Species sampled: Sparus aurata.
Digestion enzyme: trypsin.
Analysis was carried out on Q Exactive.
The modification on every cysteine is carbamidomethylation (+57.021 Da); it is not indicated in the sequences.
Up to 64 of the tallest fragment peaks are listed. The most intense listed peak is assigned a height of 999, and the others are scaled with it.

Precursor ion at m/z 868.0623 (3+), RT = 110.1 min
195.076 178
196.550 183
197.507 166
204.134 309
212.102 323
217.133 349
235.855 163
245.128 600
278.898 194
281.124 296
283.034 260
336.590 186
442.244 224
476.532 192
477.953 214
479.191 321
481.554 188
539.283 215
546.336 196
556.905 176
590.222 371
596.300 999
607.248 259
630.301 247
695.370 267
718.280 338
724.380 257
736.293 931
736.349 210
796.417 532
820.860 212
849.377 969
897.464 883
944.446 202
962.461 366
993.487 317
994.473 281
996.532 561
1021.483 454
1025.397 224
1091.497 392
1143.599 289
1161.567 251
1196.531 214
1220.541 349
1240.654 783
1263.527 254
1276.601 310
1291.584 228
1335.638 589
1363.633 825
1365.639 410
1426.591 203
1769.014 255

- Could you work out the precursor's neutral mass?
  Computed: 2601.165 Da. Method: (m/z − 1.00728) × 3.

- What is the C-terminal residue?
  Lysine [K].

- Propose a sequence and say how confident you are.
  NPSNPLAHYDTTAEEILEQCDGK
Match probability: 0.99
Runners-up: none

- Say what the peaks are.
  y_2 204.134; y_4 479.191; y_5 607.248; y_6 736.293; y_7 849.377; y_8 962.461; y_9 1091.497; y_10 1220.541; y_11 1291.584; b_2 212.102; b_9 994.473; b_15++ 820.860; y_5-NH3 590.222; y_6-H2O 718.280; y_8-H2O 944.446; b_2-NH3 195.076; b_3-H2O 281.124